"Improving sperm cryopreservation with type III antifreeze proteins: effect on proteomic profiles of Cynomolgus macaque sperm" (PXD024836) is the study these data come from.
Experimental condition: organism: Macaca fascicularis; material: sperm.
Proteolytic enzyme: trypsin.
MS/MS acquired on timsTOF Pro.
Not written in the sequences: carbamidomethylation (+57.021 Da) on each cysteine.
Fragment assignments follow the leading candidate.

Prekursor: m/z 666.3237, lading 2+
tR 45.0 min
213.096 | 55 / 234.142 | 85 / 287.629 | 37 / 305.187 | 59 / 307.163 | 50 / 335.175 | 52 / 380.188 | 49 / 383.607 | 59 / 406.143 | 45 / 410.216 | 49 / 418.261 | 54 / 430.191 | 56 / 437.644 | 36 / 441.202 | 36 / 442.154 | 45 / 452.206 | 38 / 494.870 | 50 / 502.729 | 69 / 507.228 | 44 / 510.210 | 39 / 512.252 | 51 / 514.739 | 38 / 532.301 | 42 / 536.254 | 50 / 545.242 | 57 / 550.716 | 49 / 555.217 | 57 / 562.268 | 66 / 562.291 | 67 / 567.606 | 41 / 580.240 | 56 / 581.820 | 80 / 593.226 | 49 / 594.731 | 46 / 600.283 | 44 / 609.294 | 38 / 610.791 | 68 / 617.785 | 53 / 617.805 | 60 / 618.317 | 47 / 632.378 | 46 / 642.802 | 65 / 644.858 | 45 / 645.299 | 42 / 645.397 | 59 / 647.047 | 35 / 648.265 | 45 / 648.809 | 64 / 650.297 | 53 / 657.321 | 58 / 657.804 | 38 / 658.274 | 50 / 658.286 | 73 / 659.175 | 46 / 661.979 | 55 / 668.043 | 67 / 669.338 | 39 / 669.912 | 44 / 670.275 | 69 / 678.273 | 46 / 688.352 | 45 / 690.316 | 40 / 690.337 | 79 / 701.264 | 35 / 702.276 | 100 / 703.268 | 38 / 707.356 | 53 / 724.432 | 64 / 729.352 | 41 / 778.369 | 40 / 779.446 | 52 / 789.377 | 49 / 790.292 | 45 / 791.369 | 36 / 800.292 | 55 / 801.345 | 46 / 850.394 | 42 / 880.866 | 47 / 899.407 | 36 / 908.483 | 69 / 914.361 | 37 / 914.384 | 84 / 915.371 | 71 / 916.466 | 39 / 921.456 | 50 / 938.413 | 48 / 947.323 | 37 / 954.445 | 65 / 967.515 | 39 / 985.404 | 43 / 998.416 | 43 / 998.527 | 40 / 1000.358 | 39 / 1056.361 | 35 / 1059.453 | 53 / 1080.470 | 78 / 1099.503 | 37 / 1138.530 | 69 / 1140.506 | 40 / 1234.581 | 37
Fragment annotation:
234.14: y2
305.19: y3
418.26: y4
532.30: y5
1234.58: y11
617.81: y11++
701.26: b6
914.38: b8
609.29: y11-NH3++
1080.47: b10-H2O
657.32: parent-H2O++
657.80: parent-NH3++
Best match: PPDDEFVNIASK
Reliability: very weak